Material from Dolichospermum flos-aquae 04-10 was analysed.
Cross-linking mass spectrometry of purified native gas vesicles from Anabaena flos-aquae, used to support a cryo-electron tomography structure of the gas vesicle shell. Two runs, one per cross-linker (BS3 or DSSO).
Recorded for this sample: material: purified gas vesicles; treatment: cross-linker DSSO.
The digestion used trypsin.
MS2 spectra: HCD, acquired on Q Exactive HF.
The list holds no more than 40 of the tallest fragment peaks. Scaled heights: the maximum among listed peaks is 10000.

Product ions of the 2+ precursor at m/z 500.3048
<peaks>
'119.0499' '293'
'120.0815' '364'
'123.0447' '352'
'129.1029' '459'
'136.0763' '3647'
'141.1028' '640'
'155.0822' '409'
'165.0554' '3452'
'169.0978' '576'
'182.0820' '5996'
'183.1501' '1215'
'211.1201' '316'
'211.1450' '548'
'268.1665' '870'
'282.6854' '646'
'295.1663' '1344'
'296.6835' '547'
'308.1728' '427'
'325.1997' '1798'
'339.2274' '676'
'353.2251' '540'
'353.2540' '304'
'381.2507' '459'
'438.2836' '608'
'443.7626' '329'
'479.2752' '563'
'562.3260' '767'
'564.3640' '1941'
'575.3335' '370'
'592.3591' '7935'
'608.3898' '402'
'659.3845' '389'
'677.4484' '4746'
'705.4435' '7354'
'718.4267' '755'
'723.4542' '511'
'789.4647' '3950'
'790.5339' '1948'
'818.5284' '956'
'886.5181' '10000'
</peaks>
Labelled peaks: 182.0820 -> y1 | 295.1663 -> y2 | 562.3260 -> y5 | 718.4267 -> y6 | 789.4647 -> y7 | 886.5181 -> y8 | 443.7626 -> y8 2+ | 211.1450 -> b2 | 438.2836 -> b4 | 592.3591 -> b6 | 296.6835 -> b6 2+ | 705.4435 -> b7 | 353.2251 -> b7 2+ | 818.5284 -> b8 | 575.3335 -> b6-NH3 | 183.1501 -> a2 | 564.3640 -> a6 | 677.4484 -> a7 | 790.5339 -> a8 | 141.1028 -> int(PA-CO) | 155.0822 -> int(PG) | 169.0978 -> int(PA) | 268.1665 -> int(PGL) | 325.1997 -> int(PAR) | 381.2507 -> int(PGLL) | 479.2752 -> int(PARPG) | 136.0763 -> imm. Y
Best hit: IPARPGLLY
Reliability: 99%
PTMs: none
Chemical formula: C48H78N12O11
Intensity explained: 88%
Cleavages seen: 7 of 8
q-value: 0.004
Protein match: Crp/Fnr family transcriptional regulator (FJR39_20520, A0ACC7SAJ8)
Residues: 52-60
Measured neutral mass: 998.595 Da
Order taken from the database: P5-G6